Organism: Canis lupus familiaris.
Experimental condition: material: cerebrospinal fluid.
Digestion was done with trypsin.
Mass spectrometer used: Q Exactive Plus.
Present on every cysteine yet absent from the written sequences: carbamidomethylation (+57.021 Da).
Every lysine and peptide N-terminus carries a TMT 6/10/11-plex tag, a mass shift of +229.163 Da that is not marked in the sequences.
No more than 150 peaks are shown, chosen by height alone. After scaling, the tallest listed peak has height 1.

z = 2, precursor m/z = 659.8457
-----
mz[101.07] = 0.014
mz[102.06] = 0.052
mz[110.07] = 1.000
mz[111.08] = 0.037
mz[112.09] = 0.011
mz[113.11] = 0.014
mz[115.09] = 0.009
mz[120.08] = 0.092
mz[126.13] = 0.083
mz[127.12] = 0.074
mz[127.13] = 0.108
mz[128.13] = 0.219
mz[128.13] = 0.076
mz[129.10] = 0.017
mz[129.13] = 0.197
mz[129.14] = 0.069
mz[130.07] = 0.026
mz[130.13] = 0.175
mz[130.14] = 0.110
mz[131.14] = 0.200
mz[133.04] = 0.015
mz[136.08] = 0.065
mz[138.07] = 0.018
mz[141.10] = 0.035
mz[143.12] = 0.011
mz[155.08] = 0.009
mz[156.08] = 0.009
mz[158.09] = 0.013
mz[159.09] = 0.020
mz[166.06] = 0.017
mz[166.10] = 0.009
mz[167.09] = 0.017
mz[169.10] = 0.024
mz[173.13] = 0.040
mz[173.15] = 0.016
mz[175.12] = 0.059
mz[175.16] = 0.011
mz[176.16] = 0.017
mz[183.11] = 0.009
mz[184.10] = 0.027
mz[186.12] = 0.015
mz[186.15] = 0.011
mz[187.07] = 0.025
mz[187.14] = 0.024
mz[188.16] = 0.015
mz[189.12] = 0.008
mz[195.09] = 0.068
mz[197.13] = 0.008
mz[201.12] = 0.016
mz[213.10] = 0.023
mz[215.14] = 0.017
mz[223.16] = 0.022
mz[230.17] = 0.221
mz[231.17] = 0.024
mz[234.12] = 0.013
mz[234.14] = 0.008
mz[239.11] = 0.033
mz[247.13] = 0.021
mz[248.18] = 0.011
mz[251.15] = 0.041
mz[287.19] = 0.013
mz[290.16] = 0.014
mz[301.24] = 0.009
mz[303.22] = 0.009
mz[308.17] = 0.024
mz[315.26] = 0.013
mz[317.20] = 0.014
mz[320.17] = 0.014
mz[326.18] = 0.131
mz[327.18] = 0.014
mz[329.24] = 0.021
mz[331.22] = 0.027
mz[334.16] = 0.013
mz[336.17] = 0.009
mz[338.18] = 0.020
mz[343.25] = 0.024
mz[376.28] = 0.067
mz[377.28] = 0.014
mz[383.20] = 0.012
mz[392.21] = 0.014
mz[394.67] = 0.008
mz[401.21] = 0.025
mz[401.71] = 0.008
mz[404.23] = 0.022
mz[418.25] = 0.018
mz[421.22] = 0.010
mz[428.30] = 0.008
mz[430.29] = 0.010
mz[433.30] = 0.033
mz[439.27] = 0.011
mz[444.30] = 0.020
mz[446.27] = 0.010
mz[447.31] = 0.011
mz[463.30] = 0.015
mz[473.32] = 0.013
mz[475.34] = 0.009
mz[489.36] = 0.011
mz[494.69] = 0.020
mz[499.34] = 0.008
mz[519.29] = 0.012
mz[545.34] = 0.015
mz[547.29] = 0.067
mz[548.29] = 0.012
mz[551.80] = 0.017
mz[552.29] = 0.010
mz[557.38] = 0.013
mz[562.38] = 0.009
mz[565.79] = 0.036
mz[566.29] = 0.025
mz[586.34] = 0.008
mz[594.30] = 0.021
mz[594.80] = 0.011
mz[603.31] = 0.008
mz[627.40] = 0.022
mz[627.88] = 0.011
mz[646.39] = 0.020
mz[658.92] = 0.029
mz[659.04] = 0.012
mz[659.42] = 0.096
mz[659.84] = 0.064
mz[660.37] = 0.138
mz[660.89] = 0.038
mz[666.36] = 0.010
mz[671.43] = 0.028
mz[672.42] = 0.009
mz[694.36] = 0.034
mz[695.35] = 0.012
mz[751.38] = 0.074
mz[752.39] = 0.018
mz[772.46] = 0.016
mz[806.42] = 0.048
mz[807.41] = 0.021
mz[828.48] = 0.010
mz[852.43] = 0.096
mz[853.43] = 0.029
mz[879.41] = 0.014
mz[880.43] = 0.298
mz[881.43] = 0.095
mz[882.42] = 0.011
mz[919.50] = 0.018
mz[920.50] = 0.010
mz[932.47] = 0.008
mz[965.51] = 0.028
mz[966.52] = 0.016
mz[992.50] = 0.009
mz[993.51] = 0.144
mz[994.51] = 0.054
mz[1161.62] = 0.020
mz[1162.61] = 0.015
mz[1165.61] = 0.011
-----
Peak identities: 102.06 = Imm-E, 110.07 = Imm-H, 111.08 = Imm-H M+1, 120.08 = Imm-F, 126.13 = tag reporter, 127.12 = tag reporter, 127.13 = tag reporter, 128.13 = tag reporter, 128.13 = tag reporter, 129.13 = tag reporter, 129.14 = tag reporter, 130.13 = tag reporter, 130.14 = tag reporter, 131.14 = tag reporter, 167.09 = internal-HG-CO, 187.07 = internal-GE, 189.12 = y_2, 195.09 = internal-HG, 223.16 = internal-LH-CO, 230.17 = whole tag, 231.17 = whole tag M+1, 251.15 = internal-LH, 303.22 = a_1, 308.17 = y_3-H2O, 326.18 = y_3, 327.18 = y_3 M+1, 331.22 = b_1, 418.25 = b_2, 439.27 = y_4, 547.29 = b_3, 548.29 = b_3 M+1, 565.79 = b_8^2+, 566.29 = b_8^2+ M+1, 594.30 = b_9^2+, 594.80 = b_9^2+ M+1, 694.36 = b_4, 751.38 = b_5, 752.39 = b_5 M+1, 852.43 = a_6, 853.43 = a_6 M+1, 880.43 = b_6, 881.43 = b_6 M+1, 965.51 = a_7, 966.52 = a_7 M+1, 993.51 = b_7, 994.51 = b_7 M+1
Candidate: TSEFGELHGL
P(correct): 0.99
Lower-ranked matches: none found
Modifications: only the fixed ones; Bonds covered: 9 of 9; Source protein: Transthyretin (TTR, A0A8C0YWX6); Residues: 69-78; Protein's organism: Canis lupus; Measured neutral mass: 1317.677 Da; Specificity: one end was not made by the enzyme